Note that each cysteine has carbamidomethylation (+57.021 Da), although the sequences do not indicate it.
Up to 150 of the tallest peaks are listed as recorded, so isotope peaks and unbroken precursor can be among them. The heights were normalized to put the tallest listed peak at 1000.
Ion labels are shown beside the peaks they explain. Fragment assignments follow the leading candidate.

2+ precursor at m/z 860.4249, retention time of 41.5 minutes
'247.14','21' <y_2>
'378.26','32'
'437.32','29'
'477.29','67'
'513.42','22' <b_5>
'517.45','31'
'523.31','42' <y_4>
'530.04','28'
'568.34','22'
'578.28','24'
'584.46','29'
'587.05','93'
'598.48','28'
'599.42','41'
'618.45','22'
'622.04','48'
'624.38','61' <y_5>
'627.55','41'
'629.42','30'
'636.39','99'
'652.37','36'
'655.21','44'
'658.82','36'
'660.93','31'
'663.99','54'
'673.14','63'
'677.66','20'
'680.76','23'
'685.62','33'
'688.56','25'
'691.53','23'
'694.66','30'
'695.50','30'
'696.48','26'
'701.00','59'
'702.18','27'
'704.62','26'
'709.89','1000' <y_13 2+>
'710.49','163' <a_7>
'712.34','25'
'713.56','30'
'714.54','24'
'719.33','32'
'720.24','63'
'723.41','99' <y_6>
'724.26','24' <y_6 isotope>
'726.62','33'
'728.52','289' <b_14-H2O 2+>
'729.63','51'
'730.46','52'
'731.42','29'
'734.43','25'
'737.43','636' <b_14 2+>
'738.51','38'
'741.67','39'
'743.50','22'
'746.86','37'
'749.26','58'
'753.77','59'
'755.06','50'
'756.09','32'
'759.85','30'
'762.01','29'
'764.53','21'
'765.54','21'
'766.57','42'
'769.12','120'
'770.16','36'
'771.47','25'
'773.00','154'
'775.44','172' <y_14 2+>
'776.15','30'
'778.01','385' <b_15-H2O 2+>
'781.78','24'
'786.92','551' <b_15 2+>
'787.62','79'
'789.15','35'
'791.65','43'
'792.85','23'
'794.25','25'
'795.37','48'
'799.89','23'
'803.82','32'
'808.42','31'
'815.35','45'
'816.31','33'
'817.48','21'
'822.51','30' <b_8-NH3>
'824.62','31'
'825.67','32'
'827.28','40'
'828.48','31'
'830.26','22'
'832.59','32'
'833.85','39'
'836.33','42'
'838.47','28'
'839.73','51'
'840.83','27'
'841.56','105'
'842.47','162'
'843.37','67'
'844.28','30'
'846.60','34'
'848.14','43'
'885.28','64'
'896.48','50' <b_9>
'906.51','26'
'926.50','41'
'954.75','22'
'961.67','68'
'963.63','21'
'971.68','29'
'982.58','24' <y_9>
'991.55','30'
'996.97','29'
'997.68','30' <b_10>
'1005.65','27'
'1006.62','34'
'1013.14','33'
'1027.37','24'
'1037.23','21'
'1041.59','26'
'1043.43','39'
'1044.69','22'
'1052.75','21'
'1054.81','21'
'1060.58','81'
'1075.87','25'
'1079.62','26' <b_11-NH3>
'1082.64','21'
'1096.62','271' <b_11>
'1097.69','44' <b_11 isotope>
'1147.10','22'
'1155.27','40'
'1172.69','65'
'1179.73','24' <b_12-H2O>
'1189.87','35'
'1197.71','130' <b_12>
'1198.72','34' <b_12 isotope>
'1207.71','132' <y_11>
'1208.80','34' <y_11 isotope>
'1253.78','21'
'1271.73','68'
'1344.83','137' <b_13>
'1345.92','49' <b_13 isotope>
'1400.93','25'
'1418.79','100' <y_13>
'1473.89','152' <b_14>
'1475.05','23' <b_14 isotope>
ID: GLMPNPKTGTVTFEVE [highly likely]
Modified residues: none | Explained intensity: 50% | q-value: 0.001 | Protein match: Large ribosomal subunit protein uL1 (rplA, Q06797) | Protein positions: 135-150 | Species: Bacillus subtilis | Precursor neutral mass: 1718.835 Da | Termini: one end was not made by the enzyme

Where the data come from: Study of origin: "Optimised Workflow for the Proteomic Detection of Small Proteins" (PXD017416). Sample: Bacillus subtilis subsp. subtilis str. 168. Sample details: strain: 168 trp+; material: cells (intracellular proteins); extract: Arg-C digest; method: LTQ Orbitrap Elite, CID. Fragmentation was carried out by CID. Low-resolution MS/MS; allow 0.5 m/z on fragment masses.